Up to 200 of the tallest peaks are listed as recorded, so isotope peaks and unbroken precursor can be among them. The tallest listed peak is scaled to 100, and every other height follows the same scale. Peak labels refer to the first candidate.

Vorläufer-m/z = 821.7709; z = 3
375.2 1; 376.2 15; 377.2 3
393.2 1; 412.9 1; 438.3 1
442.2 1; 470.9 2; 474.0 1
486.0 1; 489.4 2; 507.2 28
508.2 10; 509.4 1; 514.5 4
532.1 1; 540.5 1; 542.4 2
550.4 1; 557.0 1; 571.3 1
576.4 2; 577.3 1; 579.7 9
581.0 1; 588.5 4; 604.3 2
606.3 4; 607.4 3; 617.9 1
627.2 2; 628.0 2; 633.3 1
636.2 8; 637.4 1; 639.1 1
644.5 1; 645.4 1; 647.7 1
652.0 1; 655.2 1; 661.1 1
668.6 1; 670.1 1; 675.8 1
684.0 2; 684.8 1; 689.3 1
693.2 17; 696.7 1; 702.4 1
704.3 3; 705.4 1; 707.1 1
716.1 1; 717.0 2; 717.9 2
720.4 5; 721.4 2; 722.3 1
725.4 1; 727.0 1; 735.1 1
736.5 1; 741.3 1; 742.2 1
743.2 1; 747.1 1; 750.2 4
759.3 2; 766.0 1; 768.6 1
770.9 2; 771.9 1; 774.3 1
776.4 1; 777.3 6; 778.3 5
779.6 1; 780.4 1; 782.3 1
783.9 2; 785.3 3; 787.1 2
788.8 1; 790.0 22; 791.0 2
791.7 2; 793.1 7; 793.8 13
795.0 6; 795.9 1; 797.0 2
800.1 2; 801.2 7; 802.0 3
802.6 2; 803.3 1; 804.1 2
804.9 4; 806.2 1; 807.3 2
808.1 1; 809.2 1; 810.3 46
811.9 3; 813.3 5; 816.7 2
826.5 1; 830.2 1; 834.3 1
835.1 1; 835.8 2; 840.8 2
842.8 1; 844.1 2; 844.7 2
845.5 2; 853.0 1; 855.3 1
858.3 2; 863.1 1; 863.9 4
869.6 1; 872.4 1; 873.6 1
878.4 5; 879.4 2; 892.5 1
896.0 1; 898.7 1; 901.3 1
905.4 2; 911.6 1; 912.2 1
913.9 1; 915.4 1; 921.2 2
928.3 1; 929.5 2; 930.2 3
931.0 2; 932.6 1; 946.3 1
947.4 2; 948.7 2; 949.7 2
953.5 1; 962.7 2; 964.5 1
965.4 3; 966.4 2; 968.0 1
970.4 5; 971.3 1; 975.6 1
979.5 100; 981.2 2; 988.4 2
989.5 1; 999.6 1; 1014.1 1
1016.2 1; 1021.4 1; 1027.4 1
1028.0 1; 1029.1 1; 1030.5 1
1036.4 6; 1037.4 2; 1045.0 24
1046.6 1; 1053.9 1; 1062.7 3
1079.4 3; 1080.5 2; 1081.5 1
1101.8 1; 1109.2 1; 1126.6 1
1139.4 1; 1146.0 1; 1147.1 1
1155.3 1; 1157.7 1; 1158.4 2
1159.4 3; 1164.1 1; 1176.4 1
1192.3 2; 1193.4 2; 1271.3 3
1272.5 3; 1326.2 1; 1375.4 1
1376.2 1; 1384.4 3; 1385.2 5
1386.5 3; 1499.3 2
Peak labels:
376.2 y1
377.2 y1 M+1
507.2 y2
508.2 y2 M+1
579.7 b10++
606.3 y3
636.2 b11++
693.2 b12++
720.4 y4
721.4 y4 M+1
777.3 y5
793.8 b14++
810.3 y14++
878.4 y6
879.4 y6 M+1
965.4 y7
966.4 y7 M+1
979.5 b18++
988.4 b8
989.5 b8 M+1
1045.0 b19++
1079.4 y8
1080.5 y8 M+1
Interpretation: (tmt)-GNENAEGSGLLLNSTGNVMK(tmt) (almost certain)
Modified residues: a TMT 6/10/11-plex tag on the N-terminus and a TMT 6/10/11-plex tag on K20
Chemical formula: C97[13C]8H177N27[15N]2O36S
Monoisotopic mass: 2462.2841 Da
Precursor mass error: +2.8 ppm
Share of listed intensity explained: 50%
Bond coverage: 12 of 19
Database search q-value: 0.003
Measured neutral mass: 2462.291 Da

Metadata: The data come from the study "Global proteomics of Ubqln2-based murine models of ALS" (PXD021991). Species listed for the study: Homo sapiens and Mus musculus. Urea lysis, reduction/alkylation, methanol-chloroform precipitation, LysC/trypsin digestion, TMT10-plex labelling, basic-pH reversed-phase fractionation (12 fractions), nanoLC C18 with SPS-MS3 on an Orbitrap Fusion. Sample details: material: hippocampus; tmt channels: Ubqln2 knockout and wild type littermates mixed; method: TMT10-plex SPS-MS3, Orbitrap Fusion; fraction: 5. Proteolytic enzyme: trypsin. The technique used to fragment the peptides was CID. Expect fragment mass errors of up to 0.5 m/z.